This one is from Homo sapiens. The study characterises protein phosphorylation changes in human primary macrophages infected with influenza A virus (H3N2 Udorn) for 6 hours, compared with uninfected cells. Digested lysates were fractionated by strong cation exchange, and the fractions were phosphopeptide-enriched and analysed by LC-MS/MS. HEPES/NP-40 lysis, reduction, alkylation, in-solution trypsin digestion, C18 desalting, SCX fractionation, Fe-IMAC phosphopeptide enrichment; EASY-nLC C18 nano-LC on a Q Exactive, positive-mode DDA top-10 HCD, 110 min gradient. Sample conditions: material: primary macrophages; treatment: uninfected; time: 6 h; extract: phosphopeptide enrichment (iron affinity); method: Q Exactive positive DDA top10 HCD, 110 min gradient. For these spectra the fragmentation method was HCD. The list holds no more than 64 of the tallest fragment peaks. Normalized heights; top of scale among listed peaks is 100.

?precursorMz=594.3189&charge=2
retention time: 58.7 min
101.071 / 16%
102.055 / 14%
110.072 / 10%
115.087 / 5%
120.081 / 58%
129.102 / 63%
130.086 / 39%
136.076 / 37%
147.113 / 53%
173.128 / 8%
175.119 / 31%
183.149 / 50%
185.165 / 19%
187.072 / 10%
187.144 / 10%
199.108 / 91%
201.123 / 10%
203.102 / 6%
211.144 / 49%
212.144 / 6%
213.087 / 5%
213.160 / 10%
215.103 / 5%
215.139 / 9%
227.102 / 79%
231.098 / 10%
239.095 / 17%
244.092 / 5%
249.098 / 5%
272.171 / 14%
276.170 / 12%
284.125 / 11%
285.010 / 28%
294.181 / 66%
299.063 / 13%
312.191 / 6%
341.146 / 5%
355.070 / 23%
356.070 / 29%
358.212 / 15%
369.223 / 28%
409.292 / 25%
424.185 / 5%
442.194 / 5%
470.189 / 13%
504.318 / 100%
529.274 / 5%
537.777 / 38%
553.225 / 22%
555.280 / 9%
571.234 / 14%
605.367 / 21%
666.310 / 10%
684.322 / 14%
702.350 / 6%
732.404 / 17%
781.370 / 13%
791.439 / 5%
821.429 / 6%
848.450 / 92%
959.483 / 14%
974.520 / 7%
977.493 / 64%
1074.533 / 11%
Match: LPEGGETPIFK
Confidence in the match: 0.50
Runners-up: LPEGGETPLFK (0.50)
These differ only by I and L, which have the same mass.
Observed mass: 1186.623 Da
Explained peaks (best match):
imm E 102.055
imm F 120.081
y1-H2O 129.102
y1-NH3 130.086
y1 147.113
a2 183.149
EG internal 187.072
TP internal 199.108
ET-CO internal 203.102
b2 211.144
ET-H2O internal 213.087
PE internal 227.102
ET internal 231.098
EGG internal 244.092
y2-H2O 276.170
PEG internal 284.125
y2 294.181
a3 312.191
PEGG internal 341.146
PIF internal 358.212
PEGGE internal 470.189
y4 504.318
y10++ 537.777
PEGGET internal 571.234
y5 605.367
b7-H2O 666.310
b7 684.322
b8 781.370
y8 848.450
y9-H2O 959.483
y9 977.493